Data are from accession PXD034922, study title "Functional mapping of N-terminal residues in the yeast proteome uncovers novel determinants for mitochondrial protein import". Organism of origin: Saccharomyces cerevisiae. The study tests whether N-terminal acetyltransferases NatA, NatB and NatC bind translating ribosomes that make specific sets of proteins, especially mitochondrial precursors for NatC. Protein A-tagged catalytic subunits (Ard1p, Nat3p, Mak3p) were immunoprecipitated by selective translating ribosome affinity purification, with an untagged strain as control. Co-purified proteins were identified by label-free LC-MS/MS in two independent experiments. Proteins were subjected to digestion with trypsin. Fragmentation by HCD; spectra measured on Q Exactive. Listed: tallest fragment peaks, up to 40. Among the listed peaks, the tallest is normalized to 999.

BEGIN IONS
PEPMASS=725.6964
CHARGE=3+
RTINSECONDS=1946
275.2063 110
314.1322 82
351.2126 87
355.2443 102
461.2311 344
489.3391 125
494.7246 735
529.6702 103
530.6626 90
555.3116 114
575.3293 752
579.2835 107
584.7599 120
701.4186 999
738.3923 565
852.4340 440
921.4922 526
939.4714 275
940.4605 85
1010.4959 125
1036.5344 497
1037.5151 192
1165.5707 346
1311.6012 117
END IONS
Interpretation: RVVGYYNSAEDGYPDTLKK (99%)
Modifications: none
Mass error: +1.4 ppm
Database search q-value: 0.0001
Taxon: Saccharomyces cerevisiae
Observed mass: 2174.067 Da
Explained peaks:
- 275.2063: y2
- 314.1322: int. PDT
- 351.2126: y6^2
- 355.2443: b3
- 461.2311: b8-H2O^2
- 489.3391: y4
- 555.3116: int. PDTLK
- 575.3293: b5
- 701.4186: y6
- 738.3923: b6
- 852.4340: b7
- 939.4714: b8
- 1010.4959: b9
- 1036.5344: y9
- 1165.5707: y10
- 1311.6012: b12